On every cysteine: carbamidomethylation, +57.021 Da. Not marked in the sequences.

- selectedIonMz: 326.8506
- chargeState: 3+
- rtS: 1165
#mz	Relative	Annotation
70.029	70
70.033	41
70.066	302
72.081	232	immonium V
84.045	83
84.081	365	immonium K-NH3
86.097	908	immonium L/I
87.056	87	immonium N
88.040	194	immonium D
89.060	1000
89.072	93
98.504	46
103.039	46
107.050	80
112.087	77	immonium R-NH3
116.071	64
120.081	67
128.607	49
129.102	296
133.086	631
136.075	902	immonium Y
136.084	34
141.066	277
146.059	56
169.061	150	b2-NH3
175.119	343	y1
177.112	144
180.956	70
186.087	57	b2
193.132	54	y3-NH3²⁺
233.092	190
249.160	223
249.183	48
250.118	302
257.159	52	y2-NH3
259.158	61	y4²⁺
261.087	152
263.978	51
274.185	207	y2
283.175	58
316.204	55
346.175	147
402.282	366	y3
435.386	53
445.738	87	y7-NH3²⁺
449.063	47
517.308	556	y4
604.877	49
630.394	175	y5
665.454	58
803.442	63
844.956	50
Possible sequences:
1. ANYIDKVR (almost certain, 99%)
Chemical formula: C43H71N13O13
Neutral mass: 977.530 Da
Peptide ends: one end was not made by the enzyme
Stretches of unproven order: A1-N2

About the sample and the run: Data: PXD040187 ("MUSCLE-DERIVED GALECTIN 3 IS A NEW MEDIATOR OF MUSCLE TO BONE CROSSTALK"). Sample: Mus musculus. Proteins were cut into peptides with trypsin. These spectra were measured on Q Exactive.